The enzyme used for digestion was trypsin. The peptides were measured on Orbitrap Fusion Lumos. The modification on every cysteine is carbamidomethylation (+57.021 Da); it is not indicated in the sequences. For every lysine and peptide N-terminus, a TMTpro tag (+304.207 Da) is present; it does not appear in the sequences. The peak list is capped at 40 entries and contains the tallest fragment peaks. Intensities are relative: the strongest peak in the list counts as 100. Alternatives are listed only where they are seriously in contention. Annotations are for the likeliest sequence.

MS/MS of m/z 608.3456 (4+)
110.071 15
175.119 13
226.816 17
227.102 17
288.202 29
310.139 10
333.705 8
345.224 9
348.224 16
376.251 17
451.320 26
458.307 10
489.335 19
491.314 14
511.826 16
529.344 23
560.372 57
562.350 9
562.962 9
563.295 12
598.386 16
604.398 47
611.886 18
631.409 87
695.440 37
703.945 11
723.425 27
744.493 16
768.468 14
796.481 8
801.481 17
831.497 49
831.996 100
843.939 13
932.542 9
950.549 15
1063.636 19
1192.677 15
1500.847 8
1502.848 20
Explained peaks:
* 175.119 = y1
* 345.224 = y3
* 458.307 = y4
* 529.344 = y5
* 333.705 = y6(2+)
* 723.425 = y7
* 950.549 = y9
* 1063.636 = y10
* 1192.677 = y11
* 843.939 = y15(2+)
* 562.962 = y15(3+)
* 376.251 = b1
* 489.335 = b2
* 560.372 = b3
* 631.409 = b4
* 744.493 = b5
* 227.102 = internal-PE
* 110.071 = imm. H
* 563.295 = y15(3+) M+1
Call: AIAAIPEMHELNIGHAIIGR - likely; else AIAALPEMHELNIGHAIIGR - long shot